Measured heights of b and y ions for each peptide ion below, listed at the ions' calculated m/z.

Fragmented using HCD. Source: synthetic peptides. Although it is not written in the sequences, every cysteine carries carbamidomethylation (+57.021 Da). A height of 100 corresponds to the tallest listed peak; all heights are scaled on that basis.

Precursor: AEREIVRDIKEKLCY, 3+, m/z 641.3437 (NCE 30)
(182.081, 39) (y1)
(201.087, 4) (b2)
(342.112, 100) (y2)
(357.188, 5) (b3)
(420.718, 5) (y6 2+)
(427.746, 12) (b7 2+)
(455.196, 6) (y3)
(477.260, 6) (y7 2+)
(485.259, 43) (b8 2+)
(486.231, 7) (b4)
(583.291, 11) (y4)
(599.315, 5) (b5)
(605.849, 19) (b10 2+)
(662.358, 4) (y10 2+)
(670.370, 25) (b11 2+)
(698.383, 4) (b6)
(712.333, 4) (y5)
(718.900, 6) (y11 2+)
(734.418, 95) (b12 2+)
(783.421, 6) (y12 2+)
(790.960, 83) (b13 2+)
(840.428, 5) (y6)
(870.975, 4) (b14 2+)
(953.512, 7) (y7)
(969.511, 2) (b8)
(1068.539, 8) (y8)

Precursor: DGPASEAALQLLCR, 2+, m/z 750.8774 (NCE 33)
(173.056, 2) (b2)
(175.119, 19) (y1)
(270.108, 63) (b3)
(335.150, 49) (y2)
(341.146, 22) (b4)
(428.178, 12) (b5)
(448.234, 40) (y3)
(557.220, 7) (b6)
(561.318, 42) (y4)
(628.257, 10) (b7)
(664.853, 16) (y12 2+)
(689.376, 54) (y5)
(693.364, 2) (y13 2+)
(699.294, 13) (b8)
(802.460, 63) (y6)
(812.378, 8) (b9)
(873.497, 78) (y7)
(940.437, 3) (b10)
(944.535, 100) (y8)
(1053.521, 5) (b11)
(1073.577, 64) (y9)
(1160.609, 79) (y10)
(1231.646, 18) (y11)

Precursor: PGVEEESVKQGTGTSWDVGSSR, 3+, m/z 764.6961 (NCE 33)
(155.081, 100) (b2)
(175.119, 21) (y1)
(254.150, 46) (b3)
(262.151, 5) (y2)
(349.183, 8) (y3)
(383.193, 35) (b4)
(406.204, 47) (y4)
(505.273, 85) (y5)
(512.235, 18) (b5)
(542.269, 12) (b10 2+)
(620.300, 52) (y6)
(621.304, 18) (b12 2+)
(641.278, 19) (b6)
(728.310, 14) (b7)
(733.355, 21) (y14 2+)
(806.379, 32) (y7)
(826.405, 10) (y16 2+)
(827.378, 17) (b8)
(890.927, 8) (y17 2+)
(893.411, 46) (y8)
(894.408, 27) (b17 2+)
(955.448, 15) (y18 2+)
(955.473, 15) (b9)
(994.459, 13) (y9)
(1019.969, 18) (y19 2+)
(1051.480, 47) (y10)
(1069.503, 7) (y20 2+)
(1098.014, 19) (y21 2+)
(1152.528, 22) (y11)
(1209.549, 52) (y12)
(1337.608, 26) (y13)
(1465.703, 9) (y14)

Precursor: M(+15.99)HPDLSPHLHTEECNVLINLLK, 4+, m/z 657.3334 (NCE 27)
(147.113, 6) (y1)
(187.144, 3) (y3 2+)
(244.166, 2) (y4 2+)
(260.197, 6) (y2)
(285.102, 18) (b2)
(300.708, 2) (y5 2+)
(357.250, 6) (y6 2+)
(373.281, 4) (y3)
(471.219, 3) (b12 3+)
(487.324, 17) (y4)
(497.181, 4) (b4)
(514.233, 9) (b13 3+)
(543.821, 2) (y9 2+)
(567.577, 15) (b14 3+)
(591.280, 4) (b10 2+)
(600.408, 59) (y5)
(605.591, 31) (b15 3+)
(610.265, 3) (b5)
(638.614, 13) (b16 3+)
(641.803, 3) (b11 2+)
(706.325, 6) (b12 2+)
(710.717, 1) (y18 3+)
(713.492, 100) (y6)
(770.846, 19) (b13 2+)
(781.411, 6) (y20 3+)
(812.560, 12) (y7)
(848.459, 2) (y14 2+)
(850.861, 17) (b14 2+)
(907.883, 62) (b15 2+)
(926.603, 8) (y8)
(957.417, 18) (b16 2+)
(1013.959, 4) (b17 2+)
(1086.634, 2) (y9)
(1127.523, 2) (b19 2+)

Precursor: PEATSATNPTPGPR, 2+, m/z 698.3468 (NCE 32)
(175.119, 12) (y1)
(227.103, 100) (b2)
(272.172, 6) (y2)
(298.140, 71) (b3)
(329.193, 4) (y3)
(399.187, 27) (b4)
(426.246, 47) (y4)
(486.219, 6) (b5)
(527.294, 9) (y5)
(557.257, 7) (b6)
(585.299, 7) (y12 2+)
(624.346, 99) (y6)
(658.304, 9) (b7)
(738.389, 42) (y7)
(772.347, 10) (b8)
(839.437, 74) (y8)
(910.474, 50) (y9)
(997.506, 73) (y10)
(1098.554, 57) (y11)
(1169.591, 82) (y12)
(1298.634, 25) (y13)

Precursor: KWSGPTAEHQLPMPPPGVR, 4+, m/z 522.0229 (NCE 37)
(175.119, 31) (y1)
(214.634, 8) (y4 2+)
(263.161, 33) (y5 2+)
(311.687, 33) (y6 2+)
(315.182, 5) (b2)
(428.262, 92) (y4)
(497.741, 17) (b9 2+)
(525.314, 100) (y5)
(553.277, 9) (b15 3+)
(561.770, 81) (b10 2+)
(618.312, 58) (b11 2+)
(622.367, 81) (y6)
(666.838, 12) (b12 2+)
(728.373, 9) (b7)
(857.415, 8) (b8)
(994.474, 20) (b9)

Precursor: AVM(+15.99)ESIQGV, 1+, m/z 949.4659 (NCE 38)
(118.086, 9) (y1)
(171.113, 53) (b2)
(303.166, 9) (y3)
(318.148, 100) (b3)
(447.191, 19) (b4)
(534.223, 14) (b5)

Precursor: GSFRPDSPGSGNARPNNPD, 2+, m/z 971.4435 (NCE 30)
(231.098, 10) (y2)
(345.140, 3) (y3)
(448.230, 24) (b4)
(556.236, 8) (y5)
(615.779, 2) (b13 2+)
(660.310, 100) (b6)
(693.829, 16) (b14 2+)
(712.337, 2) (y6)
(747.342, 7) (b7)
(747.832, 4) (y15 2+)
(783.374, 2) (y7)
(799.377, 5) (b16 2+)
(825.883, 3) (y16 2+)
(856.398, 10) (b17 2+)
(899.417, 3) (y17 2+)
(904.925, 9) (b18 2+)
(954.439, 12) (y9)
(1041.471, 2) (y10)
(1098.492, 2) (y11)
(1195.545, 12) (y12)
(1282.577, 57) (y13)
(1386.651, 2) (b14)
(1494.657, 12) (y15)

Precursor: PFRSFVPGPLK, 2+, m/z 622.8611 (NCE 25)
(147.113, 21) (y1)
(245.128, 1) (b2)
(260.197, 1) (y2)
(357.250, 16) (y3)
(367.703, 2) (b6 2+)
(401.230, 6) (b3)
(414.271, 7) (y4)
(416.229, 3) (b7 2+)
(444.740, 12) (b8 2+)
(493.266, 10) (b9 2+)
(500.801, 1) (y9 2+)
(511.324, 87) (y5)
(549.808, 10) (b10 2+)
(574.335, 2) (y10 2+)
(610.392, 4) (y6)
(635.330, 6) (b5)
(734.398, 100) (b6)
(831.451, 4) (b7)
(844.493, 5) (y8)
(888.473, 35) (b8)
(1000.594, 1) (y9)
(1098.609, 21) (b10)

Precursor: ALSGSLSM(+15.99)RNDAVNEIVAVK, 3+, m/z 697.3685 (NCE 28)
(147.113, 5) (y1)
(185.128, 24) (b2)
(246.181, 3) (y2)
(272.160, 4) (b3)
(317.218, 6) (y3)
(386.732, 1) (y7 2+)
(416.214, 1) (b5)
(416.287, 3) (y4)
(529.371, 3) (y5)
(574.772, 3) (b11 2+)
(610.290, 3) (b12 2+)
(658.413, 3) (y6)
(664.370, 4) (y12 2+)
(737.888, 4) (y13 2+)
(772.456, 12) (y7)
(781.404, 19) (y14 2+)
(837.946, 9) (y15 2+)
(881.462, 12) (y16 2+)
(909.973, 24) (y17 2+)
(942.562, 4) (y9)
(953.489, 100) (y18 2+)

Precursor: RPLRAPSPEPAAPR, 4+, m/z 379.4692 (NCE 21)
(136.589, 1) (y2 2+)
(172.108, 1) (y3 2+)
(175.119, 2) (y1)
(175.120, 2) (b4 3+)
(254.161, 1) (b2)
(256.153, 47) (y5 2+)
(272.172, 11) (y2)
(292.512, 2) (b8 3+)
(297.695, 1) (b5 2+)
(335.526, 2) (b9 3+)
(343.209, 16) (y3)
(389.738, 95) (b7 2+)
(414.246, 19) (y4)
(502.785, 100) (b9 2+)
(511.299, 55) (y5)
(551.312, 1) (b10 2+)
(586.830, 10) (b11 2+)
(640.341, 1) (y6)